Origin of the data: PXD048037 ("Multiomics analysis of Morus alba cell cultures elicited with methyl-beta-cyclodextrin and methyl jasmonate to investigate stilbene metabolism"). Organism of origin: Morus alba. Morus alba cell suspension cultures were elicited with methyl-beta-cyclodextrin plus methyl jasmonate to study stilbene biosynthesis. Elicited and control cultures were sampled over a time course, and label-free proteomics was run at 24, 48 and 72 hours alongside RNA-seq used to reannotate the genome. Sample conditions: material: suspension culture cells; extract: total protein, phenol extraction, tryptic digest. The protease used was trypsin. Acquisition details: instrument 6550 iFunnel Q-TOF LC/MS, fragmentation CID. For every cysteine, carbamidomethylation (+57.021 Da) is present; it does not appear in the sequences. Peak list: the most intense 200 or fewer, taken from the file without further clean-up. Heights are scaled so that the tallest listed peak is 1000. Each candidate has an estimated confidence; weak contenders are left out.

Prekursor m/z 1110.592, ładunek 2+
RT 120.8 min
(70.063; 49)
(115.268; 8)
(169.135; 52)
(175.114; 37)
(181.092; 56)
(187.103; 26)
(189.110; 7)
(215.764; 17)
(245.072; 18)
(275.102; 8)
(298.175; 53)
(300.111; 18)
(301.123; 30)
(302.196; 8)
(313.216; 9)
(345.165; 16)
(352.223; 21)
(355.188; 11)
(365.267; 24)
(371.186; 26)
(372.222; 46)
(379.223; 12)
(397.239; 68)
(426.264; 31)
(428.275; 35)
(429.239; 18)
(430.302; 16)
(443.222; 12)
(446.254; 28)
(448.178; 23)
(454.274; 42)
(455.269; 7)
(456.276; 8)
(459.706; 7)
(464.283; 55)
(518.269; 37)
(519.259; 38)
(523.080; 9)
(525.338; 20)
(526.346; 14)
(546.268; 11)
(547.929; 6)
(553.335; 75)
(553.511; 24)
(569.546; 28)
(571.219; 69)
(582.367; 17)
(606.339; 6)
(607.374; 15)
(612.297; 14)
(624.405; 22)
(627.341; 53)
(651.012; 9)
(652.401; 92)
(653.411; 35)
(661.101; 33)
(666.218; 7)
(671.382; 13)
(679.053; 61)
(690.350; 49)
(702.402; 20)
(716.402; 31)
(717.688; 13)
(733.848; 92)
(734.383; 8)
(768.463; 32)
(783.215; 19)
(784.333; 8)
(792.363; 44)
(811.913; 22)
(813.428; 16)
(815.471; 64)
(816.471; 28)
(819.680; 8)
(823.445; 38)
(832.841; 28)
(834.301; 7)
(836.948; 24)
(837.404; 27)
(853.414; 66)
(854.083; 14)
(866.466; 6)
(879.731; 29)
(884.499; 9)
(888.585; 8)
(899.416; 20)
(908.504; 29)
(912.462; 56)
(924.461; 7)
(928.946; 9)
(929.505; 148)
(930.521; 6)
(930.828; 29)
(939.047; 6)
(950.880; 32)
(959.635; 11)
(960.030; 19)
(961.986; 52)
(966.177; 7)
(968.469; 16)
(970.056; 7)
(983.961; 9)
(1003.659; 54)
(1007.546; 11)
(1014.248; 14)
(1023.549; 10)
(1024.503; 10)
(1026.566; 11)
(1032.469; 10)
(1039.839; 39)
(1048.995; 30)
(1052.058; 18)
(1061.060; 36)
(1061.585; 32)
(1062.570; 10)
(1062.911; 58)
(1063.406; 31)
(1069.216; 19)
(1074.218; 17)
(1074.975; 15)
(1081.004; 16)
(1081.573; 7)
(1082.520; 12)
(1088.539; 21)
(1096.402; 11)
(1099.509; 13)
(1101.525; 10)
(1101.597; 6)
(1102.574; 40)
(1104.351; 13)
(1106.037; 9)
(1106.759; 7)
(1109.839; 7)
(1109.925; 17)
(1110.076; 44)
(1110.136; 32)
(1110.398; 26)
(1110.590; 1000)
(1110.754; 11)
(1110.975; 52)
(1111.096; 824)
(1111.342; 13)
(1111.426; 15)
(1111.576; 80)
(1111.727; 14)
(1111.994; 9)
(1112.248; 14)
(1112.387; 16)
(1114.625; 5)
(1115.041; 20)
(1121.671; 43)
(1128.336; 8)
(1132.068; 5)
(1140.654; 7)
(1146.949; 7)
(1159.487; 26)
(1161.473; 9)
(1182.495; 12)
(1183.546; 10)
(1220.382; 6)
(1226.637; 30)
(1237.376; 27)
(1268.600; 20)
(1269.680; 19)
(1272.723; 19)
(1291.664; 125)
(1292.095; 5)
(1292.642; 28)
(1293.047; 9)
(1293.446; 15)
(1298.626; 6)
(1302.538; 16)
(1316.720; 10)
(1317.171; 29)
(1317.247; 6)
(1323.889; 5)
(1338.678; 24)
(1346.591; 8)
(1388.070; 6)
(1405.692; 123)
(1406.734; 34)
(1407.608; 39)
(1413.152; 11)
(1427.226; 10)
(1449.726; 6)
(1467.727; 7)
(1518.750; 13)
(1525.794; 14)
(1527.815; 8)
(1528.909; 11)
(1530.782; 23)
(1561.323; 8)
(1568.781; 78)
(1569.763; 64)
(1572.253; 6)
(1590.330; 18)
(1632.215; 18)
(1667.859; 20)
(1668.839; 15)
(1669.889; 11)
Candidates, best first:
#1 VPTVGVVYNPIIDELFSAMR, very strong
Mods: none
Theoretical neutral mass: 2219.1660 Da
Share of listed intensity explained: 47%
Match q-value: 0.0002
Source protein: Inositol-1-monophosphatase (L484_004271, W9RJH3)
Residues: 206-225
Observed mass: 2219.169 Da
Peaks accounted for: imm. P at 70.06 | a2 at 169.14 | b3 at 298.18 | b4 at 397.24 | b5 at 454.27 | a6 at 525.34 | a6 M+1 at 526.35 | b6 at 553.34 | a7 at 624.41 | b7 at 652.40 | b8 at 815.47 | b8 M+1 at 816.47 | y7 at 853.41 | y16^2+ at 912.46 | b9 at 929.51 | y17^2+ at 961.99 | y8 at 968.47 | b10 at 1026.57 | y19-18^2+ at 1052.06 | y19^2+ at 1061.06 | parent-18^2+ at 1101.60 | parent^2+ at 1110.59 | parent^2+ M+1 at 1111.10 | y11 at 1291.66 | y12 at 1405.69 | y13 at 1568.78 | y14 at 1667.86